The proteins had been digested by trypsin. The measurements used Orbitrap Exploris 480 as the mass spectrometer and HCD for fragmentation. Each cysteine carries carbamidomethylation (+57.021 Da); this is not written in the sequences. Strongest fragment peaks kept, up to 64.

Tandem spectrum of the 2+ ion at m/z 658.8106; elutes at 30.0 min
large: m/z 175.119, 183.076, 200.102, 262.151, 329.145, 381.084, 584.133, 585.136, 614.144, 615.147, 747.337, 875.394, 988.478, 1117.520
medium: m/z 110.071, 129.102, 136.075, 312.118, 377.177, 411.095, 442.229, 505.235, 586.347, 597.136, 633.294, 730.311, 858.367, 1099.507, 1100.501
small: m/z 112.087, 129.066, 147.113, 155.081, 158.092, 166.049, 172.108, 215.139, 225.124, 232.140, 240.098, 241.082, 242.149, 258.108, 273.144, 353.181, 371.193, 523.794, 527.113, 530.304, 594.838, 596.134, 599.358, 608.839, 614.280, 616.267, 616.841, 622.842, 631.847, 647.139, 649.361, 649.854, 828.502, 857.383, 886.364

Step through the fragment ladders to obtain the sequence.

At charge 2+, a precursor m/z of 658.8106 gives a neutral mass of 1315.607 Da.

Start at 19.018 (water plus a proton) and follow the y series from the C-terminus:
y1 175.119: +156.101 = R
y2 262.151: +87.032 = S
y3 377.177: +115.026 = D
y4 505.235: +128.058 = Q
y5 633.294: +128.059 = Q
y6 747.337: +114.043 = N
y7 875.394: +128.057 = Q
y8 988.478: +113.084 = L/I
y9 1117.520: +129.042 = E
The whole peptide (MH+) lies 199.09 above the last y ion, matching a mass that would fit A + Q

The b ladder begins at 1.007 (a proton) and is read from the N-terminus:
b2 200.102: +199.095 = a mass that would fit A + Q
b3 329.145: +129.043 = E
b4 442.229: +113.084 = L/I

Combined: [199.095]ELQNQQDSR. These steps give only the mass of each gap. L is written for L/I.

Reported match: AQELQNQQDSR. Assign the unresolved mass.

199.095 = AQ (calculated 199.096)
Whole peptide: calculated 1315.612 Da, measured 1315.607.

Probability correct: 0.99
Fragment ions:
  112.09 R-NH3 immonium
  158.09 y1-NH3
  172.11 a2
  175.12 y1
  183.08 b2-NH3
  200.10 b2
  240.10 int(QE-H2O)
  242.15 int(LQ)
  258.11 int(QE)
  262.15 y2
  312.12 b3-NH3
  329.15 b3
  353.18 int(QEL-H2O)
  371.19 int(QEL)
  377.18 y3
  442.23 b4
  505.24 y4
  616.27 y5-NH3
  633.29 y5
  730.31 y6-NH3
  747.34 y6
  857.38 y7-H2O
  858.37 y7-NH3
  875.39 y7
  988.48 y8
  1099.51 y9-H2O
  1100.50 y9-NH3
  1117.52 y9